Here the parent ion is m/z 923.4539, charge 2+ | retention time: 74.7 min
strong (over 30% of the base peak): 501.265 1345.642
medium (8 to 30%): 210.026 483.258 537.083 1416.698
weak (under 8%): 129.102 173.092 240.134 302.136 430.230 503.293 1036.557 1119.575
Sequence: TAEKAPEAAEAMGITAER - toss-up, 60%
Precursor neutral mass: 1844.893 Da
Peaks accounted for: y(13) 1345.642, b(5) 501.265, y(14) 1416.698, b(5)-H2O 483.258, b(4) 430.230, b(2) 173.092, b(3) 302.136

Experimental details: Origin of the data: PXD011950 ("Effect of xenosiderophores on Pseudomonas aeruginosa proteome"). The sample was sourced from Pseudomonas aeruginosa PAO1. The peptides come from proteins digested with trypsin. Analysis was carried out on Q Exactive.